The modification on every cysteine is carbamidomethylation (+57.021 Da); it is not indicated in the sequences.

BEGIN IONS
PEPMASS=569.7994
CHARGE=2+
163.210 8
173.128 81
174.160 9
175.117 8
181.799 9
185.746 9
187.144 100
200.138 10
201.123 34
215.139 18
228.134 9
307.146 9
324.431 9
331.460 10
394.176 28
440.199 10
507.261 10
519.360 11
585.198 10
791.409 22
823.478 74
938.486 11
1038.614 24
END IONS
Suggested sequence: SLFGNILSCK
ID confidence: 0.99
Modified residues: only the fixed ones
Elemental formula: C50H83N13O15S
Mass error: -0.9 ppm
Intensity explained: 37%
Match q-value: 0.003
Specificity: one end was not made by the enzyme
Peak annotations: 173.128: a2, 201.123: b2, 307.146: y2, 394.176: y3, 507.261: y4, 791.409: y7, 938.486: y8

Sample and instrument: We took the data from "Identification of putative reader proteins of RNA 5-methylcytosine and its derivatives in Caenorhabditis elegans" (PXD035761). The sample is from Caenorhabditis elegans. Sample conditions: material: whole worm lysate, RNA bait pulldown; time: gravid adult; medium: NGM plates with E. coli HB101. The digest was prepared with trypsin. The mass spectrometer used for acquisition was Q Exactive. Where isotope peaks gave a fragment's charge, it was converted to its singly charged m/z.